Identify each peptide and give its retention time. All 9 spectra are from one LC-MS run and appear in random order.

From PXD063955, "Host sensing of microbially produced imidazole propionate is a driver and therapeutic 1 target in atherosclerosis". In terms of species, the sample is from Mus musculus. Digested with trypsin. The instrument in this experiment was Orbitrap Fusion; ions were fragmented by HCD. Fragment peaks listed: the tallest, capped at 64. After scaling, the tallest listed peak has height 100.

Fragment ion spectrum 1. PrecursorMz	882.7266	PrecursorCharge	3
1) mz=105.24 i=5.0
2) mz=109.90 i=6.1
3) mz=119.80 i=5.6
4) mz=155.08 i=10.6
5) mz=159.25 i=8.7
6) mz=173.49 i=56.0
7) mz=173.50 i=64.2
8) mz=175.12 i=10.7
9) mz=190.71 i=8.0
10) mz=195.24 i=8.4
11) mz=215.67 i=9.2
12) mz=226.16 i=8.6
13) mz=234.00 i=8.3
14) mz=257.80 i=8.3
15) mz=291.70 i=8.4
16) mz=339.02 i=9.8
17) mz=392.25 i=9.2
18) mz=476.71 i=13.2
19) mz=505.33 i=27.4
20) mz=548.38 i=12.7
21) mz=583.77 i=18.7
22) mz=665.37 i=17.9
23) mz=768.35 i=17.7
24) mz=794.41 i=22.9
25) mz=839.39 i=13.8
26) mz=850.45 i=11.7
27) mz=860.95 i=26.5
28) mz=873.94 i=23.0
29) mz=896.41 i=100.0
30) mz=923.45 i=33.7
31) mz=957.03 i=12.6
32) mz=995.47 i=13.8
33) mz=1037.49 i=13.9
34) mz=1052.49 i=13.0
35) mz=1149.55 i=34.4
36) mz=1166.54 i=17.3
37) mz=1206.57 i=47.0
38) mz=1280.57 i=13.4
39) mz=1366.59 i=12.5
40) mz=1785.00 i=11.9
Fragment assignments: y1 +R = 175.12, y6 = 768.35, y7 +A = 839.39, y8 +G = 896.41, y9 +V = 995.47, y10 +G = 1052.49, y11 +P = 1149.55, y12 +G = 1206.57, y13 +C[+57.0215] = 1366.59, b1 +[+304.2071]-S = 392.25, b2 +I = 505.33, b3 +C[+57.0215] = 665.37, b4 +E = 794.41, b5 +E = 923.45, b6 +N = 1037.49, b7 +E = 1166.54, b8 +N = 1280.57, internal GP = 155.08
Match: [+304.2071]-SIC[+57.0215]EENENC[+57.0215]GPGVGAC[+57.0215]FGQTR, probability 0.99
Elution time: 114.8 minutes

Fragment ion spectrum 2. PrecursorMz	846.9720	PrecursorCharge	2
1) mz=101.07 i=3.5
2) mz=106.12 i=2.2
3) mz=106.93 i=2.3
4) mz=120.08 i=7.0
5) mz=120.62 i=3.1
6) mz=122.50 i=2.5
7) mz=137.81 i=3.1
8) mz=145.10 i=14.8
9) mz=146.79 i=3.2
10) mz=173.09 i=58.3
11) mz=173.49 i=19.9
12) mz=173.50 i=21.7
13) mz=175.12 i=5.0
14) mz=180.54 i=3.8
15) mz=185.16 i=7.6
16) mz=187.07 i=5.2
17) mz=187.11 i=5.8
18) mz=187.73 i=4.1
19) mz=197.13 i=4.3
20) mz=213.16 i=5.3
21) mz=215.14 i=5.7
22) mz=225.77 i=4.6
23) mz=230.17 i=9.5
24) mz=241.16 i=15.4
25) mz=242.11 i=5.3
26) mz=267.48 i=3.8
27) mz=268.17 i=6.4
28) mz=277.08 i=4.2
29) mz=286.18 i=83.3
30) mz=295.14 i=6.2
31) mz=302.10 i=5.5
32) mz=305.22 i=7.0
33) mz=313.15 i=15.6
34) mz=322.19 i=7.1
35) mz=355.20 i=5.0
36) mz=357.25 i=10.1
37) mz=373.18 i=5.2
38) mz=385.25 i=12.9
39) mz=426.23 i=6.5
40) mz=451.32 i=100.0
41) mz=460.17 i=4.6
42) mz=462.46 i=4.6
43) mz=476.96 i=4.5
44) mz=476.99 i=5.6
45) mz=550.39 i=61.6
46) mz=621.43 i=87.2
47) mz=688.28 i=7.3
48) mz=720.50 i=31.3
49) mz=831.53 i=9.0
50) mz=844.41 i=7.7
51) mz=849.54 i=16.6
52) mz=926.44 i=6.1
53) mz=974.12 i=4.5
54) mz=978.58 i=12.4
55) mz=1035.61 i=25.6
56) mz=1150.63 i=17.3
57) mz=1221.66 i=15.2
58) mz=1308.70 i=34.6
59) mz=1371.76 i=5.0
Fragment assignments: y1 +K[+304.2071] = 451.32, y2 +V = 550.39, y3 +A = 621.43, y4 +V = 720.50, y5 +E = 849.54, y6 +E = 978.58, y7 +G = 1035.61, y8 +D = 1150.63, y9 +A = 1221.66, y10 +S = 1308.70, b2 +TA = 173.09, b3 +L = 286.18, b4 +V = 385.25, b9 = 844.41, y5-18 = 831.53, b3-18 = 268.17, a2 = 145.10, a4 = 357.25, internal LV-28 = 185.16, internal AD = 187.07, internal VS = 187.11, internal LV = 213.16, internal DGE = 302.10, internal VSAD = 373.18, intact tag = 305.22
Match: TALVSADGEEVAVK[+304.2071], probability 0.99
Elution time: 117.7 minutes

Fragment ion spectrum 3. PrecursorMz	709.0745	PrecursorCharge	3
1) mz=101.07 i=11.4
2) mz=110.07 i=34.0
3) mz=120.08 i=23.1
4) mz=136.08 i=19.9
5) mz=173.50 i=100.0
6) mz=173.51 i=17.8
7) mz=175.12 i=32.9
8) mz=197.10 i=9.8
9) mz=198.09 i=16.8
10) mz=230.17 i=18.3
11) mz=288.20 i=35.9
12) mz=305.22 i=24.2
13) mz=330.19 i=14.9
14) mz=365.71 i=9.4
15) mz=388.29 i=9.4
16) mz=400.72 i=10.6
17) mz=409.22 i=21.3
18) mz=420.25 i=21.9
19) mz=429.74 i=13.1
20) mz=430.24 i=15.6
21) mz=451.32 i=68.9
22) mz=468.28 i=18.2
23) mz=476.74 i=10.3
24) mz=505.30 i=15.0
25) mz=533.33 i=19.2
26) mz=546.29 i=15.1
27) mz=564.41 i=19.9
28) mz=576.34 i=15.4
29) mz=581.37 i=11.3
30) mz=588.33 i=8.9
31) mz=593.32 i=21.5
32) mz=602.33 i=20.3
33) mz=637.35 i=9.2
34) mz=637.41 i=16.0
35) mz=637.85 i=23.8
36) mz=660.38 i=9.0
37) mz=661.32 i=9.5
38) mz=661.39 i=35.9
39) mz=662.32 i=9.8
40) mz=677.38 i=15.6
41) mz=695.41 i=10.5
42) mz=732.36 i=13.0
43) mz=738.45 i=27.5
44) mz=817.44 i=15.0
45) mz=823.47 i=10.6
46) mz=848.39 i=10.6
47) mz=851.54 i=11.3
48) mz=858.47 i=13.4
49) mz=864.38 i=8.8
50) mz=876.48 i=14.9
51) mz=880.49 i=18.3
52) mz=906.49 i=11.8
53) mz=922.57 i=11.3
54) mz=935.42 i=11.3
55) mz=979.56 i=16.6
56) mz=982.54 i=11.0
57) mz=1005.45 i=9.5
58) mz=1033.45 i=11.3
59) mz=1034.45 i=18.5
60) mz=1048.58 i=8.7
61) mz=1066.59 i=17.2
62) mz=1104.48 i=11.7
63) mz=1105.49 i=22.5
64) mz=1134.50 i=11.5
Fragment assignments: y1 +K[+304.2071] = 451.32, y2 +W = 637.41, y3 +T = 738.45, y4 +L = 851.54, y5 +A = 922.57, b1 +[+304.2071]-Y = 468.28, b2 +I = 581.37, b3 +N = 695.41, b4 +Q = 823.47, b5 +G = 880.49, b6 +V = 979.56, b7 +S = 1066.59, b8^2+ +H = 602.33, b9^2+ +A = 637.85, b7-18 = 1048.58, b8-18^2+ = 593.32, internal SHAL = 409.22, immonium Q = 101.07, immonium H = 110.07, immonium Y = 136.08, intact tag = 305.22
Match: [+304.2071]-YINQGVSHALTWK[+304.2071], probability 0.99
Elution time: 167.1 minutes

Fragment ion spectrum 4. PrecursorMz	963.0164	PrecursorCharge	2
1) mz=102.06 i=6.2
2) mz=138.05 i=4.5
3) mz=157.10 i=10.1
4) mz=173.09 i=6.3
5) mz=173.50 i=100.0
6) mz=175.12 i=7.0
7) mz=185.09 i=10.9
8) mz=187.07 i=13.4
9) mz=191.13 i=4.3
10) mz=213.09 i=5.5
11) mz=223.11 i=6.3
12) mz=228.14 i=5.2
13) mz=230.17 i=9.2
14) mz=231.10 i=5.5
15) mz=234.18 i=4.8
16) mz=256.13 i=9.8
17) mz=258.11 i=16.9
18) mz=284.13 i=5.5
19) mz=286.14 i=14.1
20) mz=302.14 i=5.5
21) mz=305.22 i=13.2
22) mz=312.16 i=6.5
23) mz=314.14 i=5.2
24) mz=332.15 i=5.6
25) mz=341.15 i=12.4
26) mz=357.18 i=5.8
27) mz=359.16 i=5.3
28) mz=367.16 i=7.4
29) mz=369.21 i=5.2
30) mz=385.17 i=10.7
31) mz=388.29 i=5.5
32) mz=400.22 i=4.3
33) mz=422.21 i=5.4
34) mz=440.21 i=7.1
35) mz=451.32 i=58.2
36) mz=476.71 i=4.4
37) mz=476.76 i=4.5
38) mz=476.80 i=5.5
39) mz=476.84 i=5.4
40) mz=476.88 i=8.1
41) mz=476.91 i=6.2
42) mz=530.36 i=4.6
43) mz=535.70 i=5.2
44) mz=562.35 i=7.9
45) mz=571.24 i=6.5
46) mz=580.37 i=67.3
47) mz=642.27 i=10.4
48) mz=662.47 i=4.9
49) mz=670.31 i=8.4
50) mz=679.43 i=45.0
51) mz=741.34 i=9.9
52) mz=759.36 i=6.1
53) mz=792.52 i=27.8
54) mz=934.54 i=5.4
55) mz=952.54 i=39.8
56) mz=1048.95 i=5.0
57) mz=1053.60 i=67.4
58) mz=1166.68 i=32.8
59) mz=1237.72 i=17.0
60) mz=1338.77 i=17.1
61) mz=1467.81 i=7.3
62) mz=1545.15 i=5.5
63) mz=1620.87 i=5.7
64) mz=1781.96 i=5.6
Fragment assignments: y1 +K[+304.2071] = 451.32, y2 +E = 580.37, y3 +V = 679.43, y4 +L = 792.52, y5 +C[+57.0215] = 952.54, y6 +T = 1053.60, y7 +L = 1166.68, y8 +A = 1237.72, y9 +T = 1338.77, y10 +E = 1467.81, b2 +VG = 157.10, b3 +E = 286.14, b4 +A = 357.18, b8 = 759.36, y2-18 = 562.35, y5-18 = 934.54, b5-18 = 440.21, b7-18 = 670.31, b8-18 = 741.34, internal AT = 173.09, internal GE = 187.07, internal TE-18 = 213.09, internal TE = 231.10, internal GEA = 258.11, internal EAT-18 = 284.13, internal EAT = 302.14, internal TET-18 = 314.14, internal TET = 332.15, internal GEAT = 359.16, immonium E = 102.06, intact tag = 305.22
Match: VGEATETALTC[+57.0215]LVEK[+304.2071], probability 0.99
Elution time: 193.4 minutes

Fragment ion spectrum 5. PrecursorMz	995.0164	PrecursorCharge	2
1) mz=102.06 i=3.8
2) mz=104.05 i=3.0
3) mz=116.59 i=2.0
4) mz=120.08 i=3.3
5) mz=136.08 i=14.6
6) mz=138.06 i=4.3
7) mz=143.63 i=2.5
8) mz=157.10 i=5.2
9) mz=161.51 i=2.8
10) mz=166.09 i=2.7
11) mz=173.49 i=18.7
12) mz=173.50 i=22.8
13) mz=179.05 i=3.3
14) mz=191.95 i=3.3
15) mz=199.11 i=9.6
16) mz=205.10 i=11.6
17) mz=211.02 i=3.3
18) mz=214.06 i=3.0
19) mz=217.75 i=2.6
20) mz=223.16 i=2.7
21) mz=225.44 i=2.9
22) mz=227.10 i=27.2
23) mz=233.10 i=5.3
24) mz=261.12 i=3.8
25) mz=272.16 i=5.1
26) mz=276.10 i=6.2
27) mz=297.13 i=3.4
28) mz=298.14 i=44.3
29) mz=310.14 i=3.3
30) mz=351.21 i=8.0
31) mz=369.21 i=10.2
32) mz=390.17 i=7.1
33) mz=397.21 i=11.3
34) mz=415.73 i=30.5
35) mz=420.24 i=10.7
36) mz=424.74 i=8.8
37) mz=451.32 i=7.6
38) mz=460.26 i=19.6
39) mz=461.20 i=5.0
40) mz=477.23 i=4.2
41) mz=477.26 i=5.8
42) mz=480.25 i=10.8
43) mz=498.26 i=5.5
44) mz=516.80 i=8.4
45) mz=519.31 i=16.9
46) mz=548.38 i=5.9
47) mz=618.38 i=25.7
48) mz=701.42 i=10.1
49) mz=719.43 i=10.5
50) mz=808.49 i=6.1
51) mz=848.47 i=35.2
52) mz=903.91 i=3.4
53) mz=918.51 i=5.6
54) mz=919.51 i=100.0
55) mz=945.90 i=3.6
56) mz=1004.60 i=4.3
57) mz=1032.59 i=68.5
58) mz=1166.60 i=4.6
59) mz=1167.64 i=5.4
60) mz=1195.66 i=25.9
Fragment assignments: y1 +F = 166.09, y2 +M = 297.13, b1 +[+304.2071]-D = 420.24, b2 +V = 519.31, b3 +V = 618.38, b4 +T = 719.43, b5 +E = 848.47, b6 +A = 919.51, b7 +I = 1032.59, b8 +Y = 1195.66, b4-18 = 701.42, a7 = 1004.60, internal PE-28 = 199.11, internal TM-28 = 205.10, internal PE = 227.10, internal TM = 233.10, internal YP = 261.12, internal AVT = 272.16, internal PEA = 298.14, internal YPE = 390.17, internal PEAV = 397.21, internal YPEA = 461.20, internal PEAVT = 498.26, immonium E = 102.06, immonium M = 104.05, immonium F = 120.08, immonium Y = 136.08
Match: [+304.2071]-DVVTEAIYPEAVTMF, probability 0.99
Elution time: 346.8 minutes

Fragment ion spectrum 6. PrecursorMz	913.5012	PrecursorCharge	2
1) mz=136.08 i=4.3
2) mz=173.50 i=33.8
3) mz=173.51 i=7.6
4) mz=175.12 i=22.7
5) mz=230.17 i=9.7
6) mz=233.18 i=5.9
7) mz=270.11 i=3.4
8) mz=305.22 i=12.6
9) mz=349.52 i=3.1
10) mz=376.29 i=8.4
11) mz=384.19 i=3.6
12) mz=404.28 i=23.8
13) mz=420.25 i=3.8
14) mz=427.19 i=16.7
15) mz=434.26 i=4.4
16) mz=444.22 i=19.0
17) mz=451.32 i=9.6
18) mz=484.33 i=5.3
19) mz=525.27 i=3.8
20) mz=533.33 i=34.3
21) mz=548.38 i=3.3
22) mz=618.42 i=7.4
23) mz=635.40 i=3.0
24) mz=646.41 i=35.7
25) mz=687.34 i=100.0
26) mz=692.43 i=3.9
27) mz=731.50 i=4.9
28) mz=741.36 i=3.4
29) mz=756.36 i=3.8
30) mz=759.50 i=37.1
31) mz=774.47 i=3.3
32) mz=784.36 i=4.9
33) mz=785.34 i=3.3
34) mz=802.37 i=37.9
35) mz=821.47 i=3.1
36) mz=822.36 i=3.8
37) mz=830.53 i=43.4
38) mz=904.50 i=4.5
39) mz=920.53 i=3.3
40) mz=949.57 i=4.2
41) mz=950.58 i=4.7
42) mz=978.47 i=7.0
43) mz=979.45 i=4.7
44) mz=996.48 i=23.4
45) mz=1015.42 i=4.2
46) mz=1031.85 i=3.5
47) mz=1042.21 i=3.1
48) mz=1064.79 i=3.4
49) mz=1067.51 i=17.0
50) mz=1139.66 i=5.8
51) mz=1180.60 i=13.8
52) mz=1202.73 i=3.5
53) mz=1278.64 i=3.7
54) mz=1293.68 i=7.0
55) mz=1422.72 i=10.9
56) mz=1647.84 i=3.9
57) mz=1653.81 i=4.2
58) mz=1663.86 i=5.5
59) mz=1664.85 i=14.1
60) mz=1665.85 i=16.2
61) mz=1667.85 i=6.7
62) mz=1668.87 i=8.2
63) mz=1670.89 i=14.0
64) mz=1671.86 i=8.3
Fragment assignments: y1 +R = 175.12, y4 +PGD = 444.22, y7 +GSV = 687.34, y8 +N[+0.9840] = 802.37, y10 +PP = 996.48, y11 +A = 1067.51, y12 +L = 1180.60, y13 +I = 1293.68, y14 +E = 1422.72, b1 +[+304.2071]-V = 404.28, b2 +E = 533.33, b3 +I = 646.41, b4 +L = 759.50, b5 +A = 830.53, b8 +PPN[+0.9840] = 1139.66, y4-17 = 427.19, y8-18 = 784.36, y8-17 = 785.34, y10-18 = 978.47, y10-17 = 979.45, a1 = 376.29, a3 = 618.42, a4 = 731.50, p-18^2+ = 904.50, internal PN[+0.9840]G = 270.11, intact tag = 305.22
Match: [+304.2071]-VEILAPPN[+0.9840]GSVPGDR, probability 0.99
Elution time: 179.4 minutes

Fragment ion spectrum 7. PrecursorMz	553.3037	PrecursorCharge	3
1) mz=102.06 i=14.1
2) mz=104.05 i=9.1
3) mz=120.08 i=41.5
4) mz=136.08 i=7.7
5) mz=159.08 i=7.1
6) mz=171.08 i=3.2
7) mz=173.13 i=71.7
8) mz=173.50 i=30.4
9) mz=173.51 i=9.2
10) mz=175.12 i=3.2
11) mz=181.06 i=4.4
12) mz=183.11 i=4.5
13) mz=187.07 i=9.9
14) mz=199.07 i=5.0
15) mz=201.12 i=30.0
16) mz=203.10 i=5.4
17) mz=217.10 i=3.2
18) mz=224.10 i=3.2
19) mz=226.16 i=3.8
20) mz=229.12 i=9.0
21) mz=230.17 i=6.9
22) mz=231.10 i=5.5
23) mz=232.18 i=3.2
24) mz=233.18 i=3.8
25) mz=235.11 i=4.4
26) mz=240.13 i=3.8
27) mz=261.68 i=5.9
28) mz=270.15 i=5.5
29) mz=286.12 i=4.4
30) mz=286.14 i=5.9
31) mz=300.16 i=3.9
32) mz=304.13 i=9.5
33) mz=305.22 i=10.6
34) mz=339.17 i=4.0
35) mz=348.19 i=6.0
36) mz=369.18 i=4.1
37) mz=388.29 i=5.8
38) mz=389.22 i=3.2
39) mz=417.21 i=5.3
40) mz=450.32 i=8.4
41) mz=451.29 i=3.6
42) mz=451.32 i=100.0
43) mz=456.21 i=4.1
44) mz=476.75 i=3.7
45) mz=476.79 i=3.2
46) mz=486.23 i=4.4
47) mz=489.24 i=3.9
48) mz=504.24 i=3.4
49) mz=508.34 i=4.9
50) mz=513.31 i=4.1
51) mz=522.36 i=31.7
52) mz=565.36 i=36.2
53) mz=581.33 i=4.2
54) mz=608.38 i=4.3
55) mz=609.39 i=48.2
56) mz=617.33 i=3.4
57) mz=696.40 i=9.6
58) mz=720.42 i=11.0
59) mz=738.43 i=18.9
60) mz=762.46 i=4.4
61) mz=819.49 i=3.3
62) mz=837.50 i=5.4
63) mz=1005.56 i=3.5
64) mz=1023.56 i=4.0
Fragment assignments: y1 +K[+304.2071] = 451.32, y1^2+ = 226.16, y2 +A = 522.36, y2^2+ = 261.68, y3 +S = 609.39, y4 +E = 738.43, y5 +V = 837.50, y7 +GE = 1023.56, b2 +SL = 201.12, b3 +F = 348.19, y4-18 = 720.42, y5-18 = 819.49, y7-18 = 1005.56, b2-18 = 183.11, b4-18 = 417.21, b5-18 = 504.24, b6-18 = 617.33, a2 = 173.13, internal SA = 159.08, internal GE = 187.07, internal FS-18 = 217.10, internal EV = 229.12, internal FS = 235.11, internal GEV = 286.14, internal IGE = 300.16, immonium E = 102.06, immonium F = 120.08, intact tag = 305.22
Match: SLFSSIGEVESAK[+304.2071], probability 0.99
Elution time: 186.0 minutes

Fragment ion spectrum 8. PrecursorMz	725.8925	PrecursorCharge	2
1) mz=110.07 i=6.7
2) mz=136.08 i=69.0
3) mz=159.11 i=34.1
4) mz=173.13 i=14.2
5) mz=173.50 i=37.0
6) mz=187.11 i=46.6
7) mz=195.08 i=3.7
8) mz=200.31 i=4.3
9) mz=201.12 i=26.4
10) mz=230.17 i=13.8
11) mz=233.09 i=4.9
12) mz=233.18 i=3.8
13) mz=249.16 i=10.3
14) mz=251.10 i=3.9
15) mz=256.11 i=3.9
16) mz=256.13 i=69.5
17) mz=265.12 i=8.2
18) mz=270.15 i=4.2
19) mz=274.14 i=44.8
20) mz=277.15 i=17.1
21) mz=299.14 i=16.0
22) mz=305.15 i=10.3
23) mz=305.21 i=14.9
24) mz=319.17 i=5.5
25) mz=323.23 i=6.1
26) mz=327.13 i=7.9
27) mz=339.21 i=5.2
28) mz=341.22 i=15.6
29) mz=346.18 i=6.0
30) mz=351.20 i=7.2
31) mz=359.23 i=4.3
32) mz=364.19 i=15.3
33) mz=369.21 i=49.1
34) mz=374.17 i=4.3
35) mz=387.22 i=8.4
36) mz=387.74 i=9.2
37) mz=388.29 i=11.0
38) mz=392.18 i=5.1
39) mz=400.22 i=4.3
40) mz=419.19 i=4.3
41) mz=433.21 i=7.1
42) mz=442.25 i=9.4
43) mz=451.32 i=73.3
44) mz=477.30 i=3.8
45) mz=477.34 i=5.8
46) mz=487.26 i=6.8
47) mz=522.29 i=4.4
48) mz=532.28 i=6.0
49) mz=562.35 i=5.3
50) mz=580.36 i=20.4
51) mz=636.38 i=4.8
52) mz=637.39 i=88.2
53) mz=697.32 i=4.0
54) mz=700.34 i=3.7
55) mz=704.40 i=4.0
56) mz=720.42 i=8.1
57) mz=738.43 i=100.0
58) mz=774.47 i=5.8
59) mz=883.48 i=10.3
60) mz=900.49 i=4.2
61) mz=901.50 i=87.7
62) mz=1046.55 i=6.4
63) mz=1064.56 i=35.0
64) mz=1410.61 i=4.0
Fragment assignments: y1 +K[+304.2071] = 451.32, y2 +E = 580.36, y3 +G = 637.39, y4 +T = 738.43, y5 +Y = 901.50, y6 +Y = 1064.56, b2 +SV = 187.11, b3 +S = 274.14, b4 +L = 387.22, y2-18 = 562.35, y4-18 = 720.42, y5-18 = 883.48, y5-18^2+ = 442.25, y6-18 = 1046.55, b3-18 = 256.13, b4-18 = 369.21, b5-18 = 532.28, a2 = 159.11, a4 = 359.23, internal SL-28 = 173.13, internal SL = 201.12, internal LY-28 = 249.16, internal YT = 265.12, internal LY = 277.15, internal YY-28 = 299.14, internal YY = 327.13, internal SLY-18 = 346.18, internal SLY = 364.19, immonium Y = 136.08, intact tag = 305.21
Match: SVSLYYTGEK[+304.2071], probability 0.99
Elution time: 108.2 minutes

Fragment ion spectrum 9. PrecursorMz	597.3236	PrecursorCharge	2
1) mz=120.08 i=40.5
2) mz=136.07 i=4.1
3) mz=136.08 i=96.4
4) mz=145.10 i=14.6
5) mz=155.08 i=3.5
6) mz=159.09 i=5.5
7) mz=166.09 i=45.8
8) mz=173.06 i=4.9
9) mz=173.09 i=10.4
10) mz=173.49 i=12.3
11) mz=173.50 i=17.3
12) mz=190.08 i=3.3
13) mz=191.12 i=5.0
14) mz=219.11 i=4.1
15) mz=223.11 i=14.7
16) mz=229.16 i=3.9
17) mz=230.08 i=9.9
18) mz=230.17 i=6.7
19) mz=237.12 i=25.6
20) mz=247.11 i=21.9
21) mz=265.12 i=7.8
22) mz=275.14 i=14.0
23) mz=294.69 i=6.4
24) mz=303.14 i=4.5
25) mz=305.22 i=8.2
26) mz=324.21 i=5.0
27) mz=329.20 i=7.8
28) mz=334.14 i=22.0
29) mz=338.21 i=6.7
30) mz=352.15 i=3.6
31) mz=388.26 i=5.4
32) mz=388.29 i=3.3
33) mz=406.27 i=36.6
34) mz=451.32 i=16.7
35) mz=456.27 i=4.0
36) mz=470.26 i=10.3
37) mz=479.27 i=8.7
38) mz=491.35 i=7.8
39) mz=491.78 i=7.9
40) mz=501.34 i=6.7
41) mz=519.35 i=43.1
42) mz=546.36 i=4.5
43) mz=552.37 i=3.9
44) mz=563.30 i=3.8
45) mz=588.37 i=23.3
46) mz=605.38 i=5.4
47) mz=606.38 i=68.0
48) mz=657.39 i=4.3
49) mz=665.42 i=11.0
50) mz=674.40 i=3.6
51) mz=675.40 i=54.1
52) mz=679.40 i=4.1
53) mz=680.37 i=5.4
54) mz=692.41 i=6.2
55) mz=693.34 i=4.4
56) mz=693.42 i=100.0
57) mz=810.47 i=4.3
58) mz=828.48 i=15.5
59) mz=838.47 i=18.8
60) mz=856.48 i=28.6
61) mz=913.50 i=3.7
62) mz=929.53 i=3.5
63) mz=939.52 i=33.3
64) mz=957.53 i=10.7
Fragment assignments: y1 +F = 166.09, y2 +A = 237.12, b1 +[+304.2071]-T = 406.27, b2 +I = 519.35, b3 +S = 606.38, b4 +S = 693.42, b5 +Y = 856.48, b6 +T = 957.53, y2-18 = 219.11, b2-18 = 501.34, b3-18 = 588.37, b4-18 = 675.40, b5-18 = 838.47, b6-18 = 939.52, a2 = 491.35, a4 = 665.42, a5 = 828.48, a6 = 929.53, internal TA-28 = 145.10, internal TA-18 = 155.08, internal TA = 173.09, internal YT-18 = 247.11, internal YT = 265.12, internal SYT-18 = 334.14, internal SYT = 352.15, immonium F = 120.08, immonium Y = 136.08, intact tag = 305.22
Match: [+304.2071]-TISSYTAF, probability 0.99
Elution time: 189.3 minutes